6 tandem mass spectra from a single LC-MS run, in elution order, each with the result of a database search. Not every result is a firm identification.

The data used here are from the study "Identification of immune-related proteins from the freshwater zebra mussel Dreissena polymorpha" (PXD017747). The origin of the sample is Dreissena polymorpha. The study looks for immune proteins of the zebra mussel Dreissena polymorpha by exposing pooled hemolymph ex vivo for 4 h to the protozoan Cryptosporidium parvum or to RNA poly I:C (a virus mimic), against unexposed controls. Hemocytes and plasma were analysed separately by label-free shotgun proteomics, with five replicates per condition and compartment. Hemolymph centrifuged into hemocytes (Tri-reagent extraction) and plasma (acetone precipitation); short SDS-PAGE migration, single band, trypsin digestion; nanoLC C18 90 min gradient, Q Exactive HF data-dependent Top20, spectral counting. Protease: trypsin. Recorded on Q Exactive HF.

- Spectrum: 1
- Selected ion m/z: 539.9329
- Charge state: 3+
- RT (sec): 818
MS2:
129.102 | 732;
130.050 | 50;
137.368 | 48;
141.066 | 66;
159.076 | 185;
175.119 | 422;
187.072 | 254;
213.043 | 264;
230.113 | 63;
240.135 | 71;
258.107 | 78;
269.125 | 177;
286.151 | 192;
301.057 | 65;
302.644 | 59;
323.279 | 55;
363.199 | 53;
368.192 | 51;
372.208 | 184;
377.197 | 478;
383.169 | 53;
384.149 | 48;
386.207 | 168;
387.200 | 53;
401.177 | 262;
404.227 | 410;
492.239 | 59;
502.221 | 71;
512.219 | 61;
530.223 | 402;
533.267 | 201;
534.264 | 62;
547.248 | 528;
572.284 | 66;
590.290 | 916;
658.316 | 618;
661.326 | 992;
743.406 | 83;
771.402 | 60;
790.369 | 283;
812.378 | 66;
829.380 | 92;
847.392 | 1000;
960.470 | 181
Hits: not identified

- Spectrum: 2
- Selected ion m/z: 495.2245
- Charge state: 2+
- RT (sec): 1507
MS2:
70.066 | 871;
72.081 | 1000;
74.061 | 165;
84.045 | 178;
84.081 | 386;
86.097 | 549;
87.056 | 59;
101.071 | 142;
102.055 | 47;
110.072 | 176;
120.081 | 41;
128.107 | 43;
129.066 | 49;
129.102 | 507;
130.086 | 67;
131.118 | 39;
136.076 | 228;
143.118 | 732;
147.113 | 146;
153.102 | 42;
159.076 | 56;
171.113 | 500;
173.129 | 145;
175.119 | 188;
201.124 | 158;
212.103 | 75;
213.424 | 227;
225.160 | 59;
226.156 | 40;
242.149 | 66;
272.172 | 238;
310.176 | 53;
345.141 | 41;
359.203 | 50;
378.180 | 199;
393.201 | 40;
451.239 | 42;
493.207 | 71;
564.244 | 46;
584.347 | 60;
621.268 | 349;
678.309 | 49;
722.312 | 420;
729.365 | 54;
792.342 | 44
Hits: unassigned

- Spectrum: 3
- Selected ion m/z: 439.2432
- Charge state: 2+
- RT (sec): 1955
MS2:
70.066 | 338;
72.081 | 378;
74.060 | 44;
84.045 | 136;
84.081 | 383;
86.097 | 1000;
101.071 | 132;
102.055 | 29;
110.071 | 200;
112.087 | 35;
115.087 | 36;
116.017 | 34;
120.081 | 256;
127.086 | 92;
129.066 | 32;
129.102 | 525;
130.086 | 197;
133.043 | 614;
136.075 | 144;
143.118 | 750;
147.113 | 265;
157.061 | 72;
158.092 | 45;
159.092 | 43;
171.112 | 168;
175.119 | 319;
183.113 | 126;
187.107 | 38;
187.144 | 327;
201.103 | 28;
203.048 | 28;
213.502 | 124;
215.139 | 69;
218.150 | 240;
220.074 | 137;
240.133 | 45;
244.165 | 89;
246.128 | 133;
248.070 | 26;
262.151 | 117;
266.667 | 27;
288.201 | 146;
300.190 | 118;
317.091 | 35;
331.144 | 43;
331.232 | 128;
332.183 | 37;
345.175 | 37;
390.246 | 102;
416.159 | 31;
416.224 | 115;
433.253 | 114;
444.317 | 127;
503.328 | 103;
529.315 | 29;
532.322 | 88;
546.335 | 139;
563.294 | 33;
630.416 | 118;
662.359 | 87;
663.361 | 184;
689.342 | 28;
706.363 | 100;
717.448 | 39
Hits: unidentified

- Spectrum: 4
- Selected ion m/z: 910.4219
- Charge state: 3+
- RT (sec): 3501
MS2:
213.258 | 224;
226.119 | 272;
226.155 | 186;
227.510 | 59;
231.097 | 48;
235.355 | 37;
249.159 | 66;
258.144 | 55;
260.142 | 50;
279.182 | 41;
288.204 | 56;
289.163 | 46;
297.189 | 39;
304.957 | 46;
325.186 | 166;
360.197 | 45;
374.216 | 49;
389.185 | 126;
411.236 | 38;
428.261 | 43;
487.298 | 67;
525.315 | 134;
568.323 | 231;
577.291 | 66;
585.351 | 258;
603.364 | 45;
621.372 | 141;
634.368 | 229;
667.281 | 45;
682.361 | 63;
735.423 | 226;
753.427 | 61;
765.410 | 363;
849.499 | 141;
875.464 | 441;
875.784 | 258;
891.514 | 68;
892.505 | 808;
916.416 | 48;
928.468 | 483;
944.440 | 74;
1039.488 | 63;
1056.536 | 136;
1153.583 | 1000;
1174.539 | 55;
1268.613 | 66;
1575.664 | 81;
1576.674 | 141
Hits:
- MKEFGDHVTEGQTDPQYMFLAQR at M+1, good, 90%
Modifications: none; Elemental formula: C119H178N32O38S2; Monoisotopic mass: 2727.2421 Da; Explained intensity: 41%; Cleavages seen: 12 of 22
Explained peaks: 260.142 = b2+, 374.216 = y3+, 389.185 = b3+, 487.298 = y4+, 577.291 = y9++, 634.368 = y5+, 765.410 = y6+, 928.468 = y7+, 944.440 = b8+, 1039.488 = y8-NH3+, 1056.536 = y8+, 1153.583 = y9+, 1174.539 = b10+, 1268.613 = y10+, 1575.664 = b14+, 1576.674 = b14+ 13C

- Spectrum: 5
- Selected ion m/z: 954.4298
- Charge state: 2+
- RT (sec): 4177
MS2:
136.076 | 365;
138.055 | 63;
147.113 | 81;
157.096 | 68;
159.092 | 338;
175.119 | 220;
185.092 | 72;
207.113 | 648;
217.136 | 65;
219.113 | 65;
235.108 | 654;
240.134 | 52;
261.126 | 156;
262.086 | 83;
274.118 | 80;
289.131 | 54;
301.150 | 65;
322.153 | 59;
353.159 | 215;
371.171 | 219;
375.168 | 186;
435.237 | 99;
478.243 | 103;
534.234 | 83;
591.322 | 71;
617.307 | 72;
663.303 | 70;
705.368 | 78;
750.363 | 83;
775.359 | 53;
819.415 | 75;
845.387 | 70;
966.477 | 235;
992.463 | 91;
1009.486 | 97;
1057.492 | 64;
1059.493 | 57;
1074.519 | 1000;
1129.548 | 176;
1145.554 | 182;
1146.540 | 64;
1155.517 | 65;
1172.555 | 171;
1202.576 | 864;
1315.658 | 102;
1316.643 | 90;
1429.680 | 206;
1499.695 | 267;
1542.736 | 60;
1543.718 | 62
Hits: no confident match

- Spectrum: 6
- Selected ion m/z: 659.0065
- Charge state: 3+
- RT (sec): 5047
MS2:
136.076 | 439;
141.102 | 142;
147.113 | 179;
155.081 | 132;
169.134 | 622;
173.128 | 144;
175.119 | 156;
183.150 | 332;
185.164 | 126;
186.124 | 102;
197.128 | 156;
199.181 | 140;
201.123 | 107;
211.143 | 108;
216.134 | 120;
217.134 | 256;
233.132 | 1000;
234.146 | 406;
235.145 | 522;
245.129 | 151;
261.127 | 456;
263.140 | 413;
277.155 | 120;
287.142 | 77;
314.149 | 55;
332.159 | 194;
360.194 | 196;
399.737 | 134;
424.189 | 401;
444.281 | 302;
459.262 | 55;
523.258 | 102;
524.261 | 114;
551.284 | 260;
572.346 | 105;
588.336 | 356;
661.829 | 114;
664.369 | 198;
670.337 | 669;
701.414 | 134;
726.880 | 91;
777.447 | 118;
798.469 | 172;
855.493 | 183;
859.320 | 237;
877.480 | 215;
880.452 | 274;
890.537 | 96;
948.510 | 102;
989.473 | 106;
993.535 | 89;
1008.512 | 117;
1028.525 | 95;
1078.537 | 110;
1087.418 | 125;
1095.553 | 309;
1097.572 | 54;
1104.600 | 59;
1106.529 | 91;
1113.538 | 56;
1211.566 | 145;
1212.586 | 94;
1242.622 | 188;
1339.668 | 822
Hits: not identified